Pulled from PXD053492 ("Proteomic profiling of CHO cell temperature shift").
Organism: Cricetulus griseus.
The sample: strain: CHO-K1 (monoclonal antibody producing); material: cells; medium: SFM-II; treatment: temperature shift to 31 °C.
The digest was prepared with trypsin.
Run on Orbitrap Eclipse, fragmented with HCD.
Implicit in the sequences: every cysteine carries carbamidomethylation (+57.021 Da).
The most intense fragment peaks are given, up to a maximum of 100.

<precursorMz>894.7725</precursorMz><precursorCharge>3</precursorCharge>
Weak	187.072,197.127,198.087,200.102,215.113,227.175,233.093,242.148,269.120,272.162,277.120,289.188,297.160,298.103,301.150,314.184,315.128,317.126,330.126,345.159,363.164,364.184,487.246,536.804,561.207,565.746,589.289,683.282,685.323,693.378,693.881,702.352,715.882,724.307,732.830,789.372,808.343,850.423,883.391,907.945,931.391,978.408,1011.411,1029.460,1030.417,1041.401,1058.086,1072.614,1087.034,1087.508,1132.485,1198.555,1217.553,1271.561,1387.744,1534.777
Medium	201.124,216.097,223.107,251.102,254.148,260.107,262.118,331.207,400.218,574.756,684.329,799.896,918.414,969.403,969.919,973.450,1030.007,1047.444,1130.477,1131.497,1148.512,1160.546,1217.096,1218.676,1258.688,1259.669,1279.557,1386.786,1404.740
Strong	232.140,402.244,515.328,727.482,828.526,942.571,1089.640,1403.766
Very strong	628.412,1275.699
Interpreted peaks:
internal GE 187.072
internal QS-H2O 198.087
internal AQ 200.102
b2 201.124
y2-NH3 215.113
internal QS 216.097
internal LL 227.175
y2 232.140
internal TM 233.093
b3-H2O 254.148
internal MQ 260.107
internal FN 262.118
b3 272.162
internal EF 277.120
internal TAQ 301.150
y3-NH3 314.184
internal QGE 315.128
internal MQG 317.126
y3 331.207
internal FNT 363.164
b4 400.218
y4 402.244
b5 487.246
y5 515.328
y10-NH3²⁺ 536.804
y6 628.412
b7-H2O 684.329
b7-NH3 685.323
y13-H2O²⁺ 693.378
y13-NH3²⁺ 693.881
b7 702.352
y7 727.482
b8 789.372
y8 828.526
b9 918.414
y9 942.571
b10-H2O 1029.460
b10-NH3 1030.417
b10 1047.444
y10-NH3 1072.614
y10 1089.640
b11-H2O 1130.477
b11 1148.512
y11 1218.676
y12-NH3 1258.688
y12 1275.699
b12 1279.557
y13 1403.766
y14 1534.777
Call: VTAQSTNSEETMQGEFNTVLLAVGR
Assignment confidence: high, 99%
Alternative assignments: -
Modifications: none
Monoisotopic mass: 2681.2967 Da
Mass error: -0.4 ppm
Backbone bonds with an ion: 21 of 24
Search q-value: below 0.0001
Residues the ladder does not order: V1-T2, T6-N7, G24-R25